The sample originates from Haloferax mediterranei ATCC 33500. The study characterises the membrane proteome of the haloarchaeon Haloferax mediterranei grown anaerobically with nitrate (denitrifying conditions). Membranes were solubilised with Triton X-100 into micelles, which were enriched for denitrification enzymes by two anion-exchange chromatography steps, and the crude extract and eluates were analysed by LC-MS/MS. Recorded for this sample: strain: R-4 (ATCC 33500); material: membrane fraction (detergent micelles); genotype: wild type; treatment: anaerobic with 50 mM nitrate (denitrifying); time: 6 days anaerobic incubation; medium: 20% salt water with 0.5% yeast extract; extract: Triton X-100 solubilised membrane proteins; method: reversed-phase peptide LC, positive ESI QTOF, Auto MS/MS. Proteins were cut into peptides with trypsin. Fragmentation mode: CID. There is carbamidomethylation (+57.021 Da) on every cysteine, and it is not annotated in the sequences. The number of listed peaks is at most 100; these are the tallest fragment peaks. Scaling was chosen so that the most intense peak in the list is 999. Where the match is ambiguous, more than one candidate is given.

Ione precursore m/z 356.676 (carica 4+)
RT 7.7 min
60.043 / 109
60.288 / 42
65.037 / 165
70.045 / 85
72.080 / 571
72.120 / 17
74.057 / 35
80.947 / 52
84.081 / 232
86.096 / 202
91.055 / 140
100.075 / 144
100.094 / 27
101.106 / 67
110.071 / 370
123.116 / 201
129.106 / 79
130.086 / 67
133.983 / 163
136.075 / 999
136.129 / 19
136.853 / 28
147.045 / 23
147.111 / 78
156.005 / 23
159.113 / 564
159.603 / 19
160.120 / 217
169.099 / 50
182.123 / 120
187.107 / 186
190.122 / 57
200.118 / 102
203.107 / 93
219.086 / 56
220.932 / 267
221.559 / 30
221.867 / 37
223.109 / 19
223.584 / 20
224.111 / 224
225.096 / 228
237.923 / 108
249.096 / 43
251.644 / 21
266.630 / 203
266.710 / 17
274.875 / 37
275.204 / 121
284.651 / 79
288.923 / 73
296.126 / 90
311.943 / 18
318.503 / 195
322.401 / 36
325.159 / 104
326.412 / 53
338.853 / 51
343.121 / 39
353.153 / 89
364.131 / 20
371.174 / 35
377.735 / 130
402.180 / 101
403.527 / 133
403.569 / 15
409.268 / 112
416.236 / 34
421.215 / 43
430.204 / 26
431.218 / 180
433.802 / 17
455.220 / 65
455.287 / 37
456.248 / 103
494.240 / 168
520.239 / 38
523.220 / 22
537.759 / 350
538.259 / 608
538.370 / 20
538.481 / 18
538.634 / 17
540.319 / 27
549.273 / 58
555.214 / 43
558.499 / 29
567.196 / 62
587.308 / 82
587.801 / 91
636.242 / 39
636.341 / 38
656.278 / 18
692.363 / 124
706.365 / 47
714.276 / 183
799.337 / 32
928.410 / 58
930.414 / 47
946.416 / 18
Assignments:
ion	m/z
imm. S	60.04
imm. V	72.08
imm. K-NH3	84.08
imm. K	101.11
imm. H	110.07
y1-NH3	130.09
imm. Y	136.08
y1	147.11
y2	275.20
SGAH internal	353.15
y10 2+	494.24
y11 2+	537.76
First choice: YSVSGAHSDTGSKK (prob. 90%)
Theoretical neutral mass: 1422.6739 Da
Intensity explained: 30%
Bonds covered: 4 of 13
Organism: Haloferax mediterranei
Order not fixed by the main ion series: Y1-V3, G5-S12